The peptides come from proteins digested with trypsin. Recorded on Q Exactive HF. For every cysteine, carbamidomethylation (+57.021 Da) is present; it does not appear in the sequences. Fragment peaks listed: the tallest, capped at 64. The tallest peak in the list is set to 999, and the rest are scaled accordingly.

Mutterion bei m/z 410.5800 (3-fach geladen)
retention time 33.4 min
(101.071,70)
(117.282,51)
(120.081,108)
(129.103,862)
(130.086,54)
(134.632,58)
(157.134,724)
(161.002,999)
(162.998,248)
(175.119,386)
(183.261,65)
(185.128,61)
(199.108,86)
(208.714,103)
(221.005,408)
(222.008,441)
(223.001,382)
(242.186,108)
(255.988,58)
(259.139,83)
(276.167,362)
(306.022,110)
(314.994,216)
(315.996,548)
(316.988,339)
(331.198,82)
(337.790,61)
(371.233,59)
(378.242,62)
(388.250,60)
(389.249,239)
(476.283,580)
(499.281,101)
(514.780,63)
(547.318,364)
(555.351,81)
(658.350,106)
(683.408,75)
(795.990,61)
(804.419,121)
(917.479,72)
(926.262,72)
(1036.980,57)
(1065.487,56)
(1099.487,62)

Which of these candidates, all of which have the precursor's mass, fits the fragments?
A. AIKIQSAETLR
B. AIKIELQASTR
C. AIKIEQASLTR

(C)
b and y ions with a match: 4 for A, 5 for B and 9 for C.

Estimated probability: 99%
Peak identities: immonium Q 101.07 | a2 157.13 | y1 175.12 | b2 185.13 | y2-NH3 259.14 | y2 276.17 | y3 389.25 | y4 476.28 | y5 547.32 | b5 555.35 | y6-NH3 658.35 | b6 683.41 | y7 804.42